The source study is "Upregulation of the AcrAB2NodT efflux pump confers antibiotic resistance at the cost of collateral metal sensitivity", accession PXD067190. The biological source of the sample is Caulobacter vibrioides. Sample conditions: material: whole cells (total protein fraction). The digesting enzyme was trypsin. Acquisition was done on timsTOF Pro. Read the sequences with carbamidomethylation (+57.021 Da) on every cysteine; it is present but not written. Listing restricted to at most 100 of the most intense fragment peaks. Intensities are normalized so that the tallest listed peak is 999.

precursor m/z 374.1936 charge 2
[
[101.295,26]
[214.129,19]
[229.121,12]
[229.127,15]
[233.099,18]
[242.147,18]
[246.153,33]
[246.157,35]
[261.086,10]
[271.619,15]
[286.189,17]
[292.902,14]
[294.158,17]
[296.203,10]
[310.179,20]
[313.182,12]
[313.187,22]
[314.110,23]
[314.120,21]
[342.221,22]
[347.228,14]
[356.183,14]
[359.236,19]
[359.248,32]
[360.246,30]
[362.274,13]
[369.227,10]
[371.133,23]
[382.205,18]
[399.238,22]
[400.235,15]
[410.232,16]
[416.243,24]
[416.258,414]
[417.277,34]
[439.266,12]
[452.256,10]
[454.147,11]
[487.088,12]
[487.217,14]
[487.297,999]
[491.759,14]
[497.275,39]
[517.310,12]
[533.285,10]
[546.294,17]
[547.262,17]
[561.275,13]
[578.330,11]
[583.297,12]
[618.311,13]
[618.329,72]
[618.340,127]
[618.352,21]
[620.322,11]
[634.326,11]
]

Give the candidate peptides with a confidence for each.
EMAGLAR
Estimated confidence: 0.99

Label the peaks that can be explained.
* 229.127 = y2-17
* 233.099 = a2
* 242.147 = AGL internal
* 246.157 = y2
* 261.086 = b2
* 313.187 = AGLA internal
* 314.120 = b3-18
* 359.236 = y3
* 371.133 = b4-18
* 399.238 = y4-17
* 416.258 = y4
* 487.297 = y5
* 618.340 = y6

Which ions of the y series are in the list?
y2, y3, y4, y5 and y6.

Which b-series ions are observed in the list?
b2.

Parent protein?
Probable glycine dehydrogenase (decarboxylating) subunit 1 (gcvPA, Q9A353), residues 54 to 60.